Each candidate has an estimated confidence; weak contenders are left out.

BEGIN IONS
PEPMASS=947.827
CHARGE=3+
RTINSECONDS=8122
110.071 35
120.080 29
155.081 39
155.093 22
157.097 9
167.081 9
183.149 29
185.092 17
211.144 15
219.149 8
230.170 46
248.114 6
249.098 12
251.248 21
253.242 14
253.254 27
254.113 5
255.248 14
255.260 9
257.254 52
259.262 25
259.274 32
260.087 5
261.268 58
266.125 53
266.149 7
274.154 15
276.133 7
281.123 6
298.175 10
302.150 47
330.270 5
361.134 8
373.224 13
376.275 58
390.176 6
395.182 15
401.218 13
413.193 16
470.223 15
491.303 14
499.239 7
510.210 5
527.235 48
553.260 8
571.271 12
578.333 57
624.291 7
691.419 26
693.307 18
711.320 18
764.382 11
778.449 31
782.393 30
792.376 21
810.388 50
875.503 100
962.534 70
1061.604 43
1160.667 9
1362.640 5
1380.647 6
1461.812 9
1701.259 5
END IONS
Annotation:
376.275: y1+
491.303: y2+
578.333: y3+
691.419: y4+
778.449: y5+
875.503: y6+
962.534: y7+
1061.604: y8+
1160.667: y9+
1461.812: y12+
266.125: b2+
413.193: b3+
527.235: b4+
624.291: b5+
711.320: b6+
810.388: b7+
1380.647: b13+
248.114: b2-H2O+
249.098: b2-NH3+
395.182: b3-H2O+
510.210: b4-NH3+
693.307: b6-H2O+
792.376: b7-H2O+
1362.640: b13-H2O+
499.239: a4+
782.393: a7+
155.081: int(PG)
157.097: int(PS-CO)
167.081: int(PS-H2O)
183.149: int(PI-CO)
185.092: int(PS)
211.144: int(PI)
260.087: int(SGD)
276.133: int(QF)
298.175: int(PIS)
302.150: int(PGF)
361.134: int(SGDT)
390.176: int(QFN)
401.218: int(PGFV)
470.223: int(PISGD)
571.271: int(PISGDT)
110.071: immonium H
120.080: immonium F
230.170: intact tag
Proposed peptides:
#1 HQFNPSVPISGDTPGFVVSPSLSDK[TMT6plex] (99%)
Modifications: a TMT 6/10/11-plex tag on K25
Molecular formula: C125[13C]4H198N31[15N]O40
Intensity explained: 75%
Bond coverage: 16 of 24
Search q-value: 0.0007
From protein: TLDc domain-containing protein (MGAL_10B052933, A0A8B6FSU5)
Residues: 308-332
Measured neutral mass: 2840.459 Da
Stretches of unproven order: H1-Q2, P8-T13, P14-F16

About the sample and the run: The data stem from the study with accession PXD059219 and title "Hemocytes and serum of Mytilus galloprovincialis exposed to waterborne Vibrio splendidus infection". The biological material was derived from Mytilus galloprovincialis. Recorded for this sample: run type: fraction series; material: hemocytes; tmt mix: 5 control and 5 Vibrio splendidus infected pools; fraction: high pH fraction 5. The protease used was trypsin. Acquisition instrument: LTQ Orbitrap Elite.